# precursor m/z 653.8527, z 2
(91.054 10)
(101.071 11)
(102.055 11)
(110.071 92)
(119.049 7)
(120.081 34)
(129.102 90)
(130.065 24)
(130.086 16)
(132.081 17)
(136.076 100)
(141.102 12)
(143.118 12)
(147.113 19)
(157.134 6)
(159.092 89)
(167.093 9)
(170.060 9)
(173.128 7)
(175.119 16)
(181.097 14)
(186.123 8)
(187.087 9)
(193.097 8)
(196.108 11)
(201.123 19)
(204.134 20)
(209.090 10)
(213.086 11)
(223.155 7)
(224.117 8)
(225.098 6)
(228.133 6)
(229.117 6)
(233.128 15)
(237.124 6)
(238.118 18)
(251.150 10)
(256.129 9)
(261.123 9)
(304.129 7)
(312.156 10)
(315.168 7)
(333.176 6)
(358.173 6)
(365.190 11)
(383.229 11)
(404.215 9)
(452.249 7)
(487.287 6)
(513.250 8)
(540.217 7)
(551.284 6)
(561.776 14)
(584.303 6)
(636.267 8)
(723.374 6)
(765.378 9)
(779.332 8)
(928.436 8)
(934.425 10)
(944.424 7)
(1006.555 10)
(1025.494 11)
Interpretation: [Carbamidomethyl]-DKGLLTAFAEGK
Confidence: 30%
Lower-ranked matches: DK[Carbamidomethyl]GLLTAFAEGK (10%)
What each peak is, taking the likeliest candidate: y1 = 147.113 | y2 = 204.134 | y3 = 333.176 | y4 = 404.215 | y5 = 551.284 | y7 = 723.374 | y10 = 1006.555 | b3 = 358.173 | b8^2 = 452.249 | y1-H2O = 129.102 | y1-NH3 = 130.086 | y2-H2O = 186.123 | y3-H2O = 315.168 | imm E = 102.055 | imm F = 120.081

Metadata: The sample derives from Escherichia coli. Enzymatic digestion was performed using trypsin. Which instrument and fragmentation? Q Exactive and HCD.